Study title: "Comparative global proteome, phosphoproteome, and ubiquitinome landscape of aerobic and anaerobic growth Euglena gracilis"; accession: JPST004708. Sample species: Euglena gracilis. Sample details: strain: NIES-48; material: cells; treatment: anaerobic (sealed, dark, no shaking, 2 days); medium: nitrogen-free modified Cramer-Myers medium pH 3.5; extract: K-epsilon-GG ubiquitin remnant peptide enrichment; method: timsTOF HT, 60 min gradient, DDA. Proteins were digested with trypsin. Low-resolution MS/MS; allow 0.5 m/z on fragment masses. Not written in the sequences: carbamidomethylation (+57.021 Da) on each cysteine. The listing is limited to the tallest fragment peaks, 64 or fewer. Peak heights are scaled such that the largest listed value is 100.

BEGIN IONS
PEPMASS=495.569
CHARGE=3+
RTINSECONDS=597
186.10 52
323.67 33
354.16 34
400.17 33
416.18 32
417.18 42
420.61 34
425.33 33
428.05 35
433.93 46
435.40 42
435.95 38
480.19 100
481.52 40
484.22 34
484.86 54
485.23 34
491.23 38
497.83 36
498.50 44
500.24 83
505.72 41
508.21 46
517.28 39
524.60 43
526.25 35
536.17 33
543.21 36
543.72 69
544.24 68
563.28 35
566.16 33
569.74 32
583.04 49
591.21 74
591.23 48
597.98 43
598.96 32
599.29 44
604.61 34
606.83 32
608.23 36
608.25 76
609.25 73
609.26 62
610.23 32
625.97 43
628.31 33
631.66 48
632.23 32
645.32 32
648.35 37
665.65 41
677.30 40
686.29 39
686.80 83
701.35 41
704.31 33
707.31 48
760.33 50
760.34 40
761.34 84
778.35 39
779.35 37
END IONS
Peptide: K(gg)FTDATVQADM(ox)K
How sure: 0.90
Mods: a diglycine remnant of ubiquitin on K1 and oxidation on M11; Bonds covered: 5 of 11; Source protein: Heat shock protein 70 (Q6WGI4); Measured neutral mass: 1483.685 Da
Assignments:
480.19 y4
608.25 y5
707.31 y6
677.30 b5
778.35 b6
491.23 b3
497.83 y9(2+)
354.16 y6(2+)